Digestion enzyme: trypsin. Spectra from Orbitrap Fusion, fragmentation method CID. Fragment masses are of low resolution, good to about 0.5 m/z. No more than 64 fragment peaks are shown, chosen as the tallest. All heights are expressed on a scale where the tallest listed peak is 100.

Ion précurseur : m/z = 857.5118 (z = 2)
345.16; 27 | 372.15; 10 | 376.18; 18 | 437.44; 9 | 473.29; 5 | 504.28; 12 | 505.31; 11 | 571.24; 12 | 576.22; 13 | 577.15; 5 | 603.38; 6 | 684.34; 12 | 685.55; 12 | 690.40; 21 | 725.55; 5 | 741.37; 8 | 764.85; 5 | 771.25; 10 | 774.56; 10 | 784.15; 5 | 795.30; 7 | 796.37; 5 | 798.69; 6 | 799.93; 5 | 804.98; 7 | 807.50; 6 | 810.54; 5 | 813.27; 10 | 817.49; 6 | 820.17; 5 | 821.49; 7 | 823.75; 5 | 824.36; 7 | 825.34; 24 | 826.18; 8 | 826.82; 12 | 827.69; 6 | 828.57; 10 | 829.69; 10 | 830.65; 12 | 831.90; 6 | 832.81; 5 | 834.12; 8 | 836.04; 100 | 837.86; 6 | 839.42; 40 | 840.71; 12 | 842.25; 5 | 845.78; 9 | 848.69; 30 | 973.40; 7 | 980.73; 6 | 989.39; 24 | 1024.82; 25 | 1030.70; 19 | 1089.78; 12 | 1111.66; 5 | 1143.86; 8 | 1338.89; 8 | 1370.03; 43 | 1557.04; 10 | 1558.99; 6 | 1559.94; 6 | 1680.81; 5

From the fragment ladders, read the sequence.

Precursor neutral mass is 1713.009 Da (m/z 857.5118, charge state 2+).

Start at 19.018 (water plus a proton) and follow the y series from the C-terminus:
y1 376.18: +357.16 = K(+229.16)
y2 504.28: +128.10 = Q
y3 603.38: +99.10 = V
y4 690.40: +87.02 = S
y? 1030.70: +340.30 = an unassigned stretch
y? 1143.86: +113.16 = L/I
y? 1370.03: +226.17 = a gap that could be E + P, or L/I + L/I
Subtracting the last y ion from MH+: 343.99 = D with the terminal +229.16

The b series is read from the N-terminus and starts from a proton (1.007):
b1 345.16: +344.15 = D with the terminal +229.16
b3 571.24: +226.08 = a gap that could be E + P, or L/I + L/I
b4 684.34: +113.10 = L/I
b5 741.37: +57.03 = G
b? 1111.66: +370.29 = an unassigned stretch
b? 1338.89: +227.23 = a gap that could be A + R, or L/I + N, or Q + V
From the final b ion to the full peptide (MH+, water subtracted): 357.12 = K(+229.16)

Joining the ladders at b 741.37 and y 690.40: 283.25 = a gap that could be P + W

These steps get as far as [TMT6plex]-D<226.08>LG<283.25>SVQK[TMT6plex], leaving the gaps open. L stands for leucine or isoleucine, which have the same mass.

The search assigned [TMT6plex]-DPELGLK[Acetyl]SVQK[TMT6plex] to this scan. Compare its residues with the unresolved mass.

PE accounts for the 226.08 gap (calc. 226.095).
LK[Acetyl] accounts for the 283.25 gap (calc. 283.190).
Its calculated mass is 1713.008 Da, and the precursor gives 1713.009.

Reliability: 0.99
Ion assignments: 376.18 -> y1; 504.28 -> y2; 603.38 -> y3; 690.40 -> y4; 1030.70 -> y7; 1143.86 -> y8; 1370.03 -> y10; 685.55 -> y10++; 345.16 -> b1; 571.24 -> b3; 684.34 -> b4; 741.37 -> b5; 1111.66 -> b8; 1338.89 -> b10; 848.69 -> precursor-H2O++